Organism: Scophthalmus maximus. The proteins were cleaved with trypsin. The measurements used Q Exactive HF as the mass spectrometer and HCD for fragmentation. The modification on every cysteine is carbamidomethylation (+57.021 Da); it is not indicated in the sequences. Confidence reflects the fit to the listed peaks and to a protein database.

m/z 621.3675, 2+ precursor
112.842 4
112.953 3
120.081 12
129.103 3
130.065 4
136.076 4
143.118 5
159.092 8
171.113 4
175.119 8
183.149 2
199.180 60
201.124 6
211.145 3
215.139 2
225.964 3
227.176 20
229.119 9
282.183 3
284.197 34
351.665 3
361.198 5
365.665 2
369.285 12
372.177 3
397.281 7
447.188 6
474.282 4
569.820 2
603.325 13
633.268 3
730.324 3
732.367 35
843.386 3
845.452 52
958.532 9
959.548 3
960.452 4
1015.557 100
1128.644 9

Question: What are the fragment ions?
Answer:
143.118  internal LG-CO
159.092  imm W
171.113  internal LG
175.119  y1
199.180  a2
227.176  b2
284.197  b3
361.198  y2
369.285  a4
372.177  internal LEE
397.281  b4
474.282  y3
603.325  y4
732.367  y5
845.452  y6
958.532  y7
1015.557  y8
1128.644  y9

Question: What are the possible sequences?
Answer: LLGLLEELWR
Conf.: almost certain